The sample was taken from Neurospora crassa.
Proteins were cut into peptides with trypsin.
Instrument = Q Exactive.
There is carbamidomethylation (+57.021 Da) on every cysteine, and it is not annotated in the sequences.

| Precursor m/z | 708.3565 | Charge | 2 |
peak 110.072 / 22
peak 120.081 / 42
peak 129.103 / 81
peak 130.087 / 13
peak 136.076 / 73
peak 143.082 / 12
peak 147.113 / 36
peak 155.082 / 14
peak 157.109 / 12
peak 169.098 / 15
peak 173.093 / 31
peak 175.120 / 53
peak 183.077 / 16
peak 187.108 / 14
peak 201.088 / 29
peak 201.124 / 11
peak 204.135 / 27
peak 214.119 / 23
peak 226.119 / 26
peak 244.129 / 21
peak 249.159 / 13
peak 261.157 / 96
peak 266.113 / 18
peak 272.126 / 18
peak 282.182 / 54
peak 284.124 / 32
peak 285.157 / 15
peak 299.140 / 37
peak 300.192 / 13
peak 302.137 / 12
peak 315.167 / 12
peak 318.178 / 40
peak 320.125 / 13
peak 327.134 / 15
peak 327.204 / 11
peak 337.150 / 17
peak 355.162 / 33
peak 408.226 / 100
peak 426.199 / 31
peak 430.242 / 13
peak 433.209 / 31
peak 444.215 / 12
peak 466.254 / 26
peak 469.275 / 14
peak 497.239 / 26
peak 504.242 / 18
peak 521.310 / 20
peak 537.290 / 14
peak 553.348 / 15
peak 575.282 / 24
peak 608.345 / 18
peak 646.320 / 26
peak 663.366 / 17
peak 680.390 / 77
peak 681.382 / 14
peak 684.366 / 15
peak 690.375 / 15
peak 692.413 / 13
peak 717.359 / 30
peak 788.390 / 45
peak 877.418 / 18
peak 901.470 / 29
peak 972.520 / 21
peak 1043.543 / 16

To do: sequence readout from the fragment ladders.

In neutral form, the 2+ precursor at m/z 708.3565 has a mass of 1414.698 Da.

Here is the y series, read from the C-terminus and starting from water plus a proton (19.018):
y1 147.113: +128.095 = K
y2 261.157: +114.044 = N
y3 318.178: +57.021 = G
y4 433.209: +115.031 = D
y5 504.242: +71.033 = A
y6 575.282: +71.040 = A
y7 646.320: +71.038 = A
y8 717.359: +71.039 = A
y9 788.390: +71.031 = A
y10 901.470: +113.080 = L/I
y11 972.520: +71.050 = A
y12 1043.543: +71.023 = A
From: last y ion; to: whole peptide (MH+); difference: 372.16 = tentatively W + W

b ladder, starting at 1.007 for a proton, read from the N-terminus:
b2 201.088: +200.081 = possibly A + E
b3 302.137: +101.049 = T
b5 444.215: +142.078 = tentatively A + A

Between the cleavages of b 302.137 and y 1043.543, by the precursor mass: 71.03 = A

Sequence with mass gaps: <200.081>TAAALAAAAADGNK. L is written for L/I.

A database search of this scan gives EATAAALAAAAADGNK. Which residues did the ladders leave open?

EA weighs 200.080, for the gap of 200.081.
Peptide mass: 1414.705 Da (calculated).

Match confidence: 99%
Labelled peaks: 147.11: y1 +K, 261.16: y2 +N, 318.18: y3 +G, 433.21: y4 +D, 504.24: y5 +A, 575.28: y6 +A, 646.32: y7 +A, 717.36: y8 +A, 788.39: y9 +A, 901.47: y10 +L, 972.52: y11 +A, 1043.54: y12 +A, 201.09: b2 +EA, 302.14: b3 +T, 444.22: b5 +AA, 129.10: y1-H2O, 130.09: y1-NH3, 244.13: y2-NH3, 183.08: b2-H2O, 284.12: b3-H2O, 355.16: b4-H2O, 426.20: b5-H2O, 497.24: b6-H2O, 173.09: a2, 214.12: int. AAA, 285.16: int. AAAA, 315.17: int. ATAA, 327.20: int. AAAL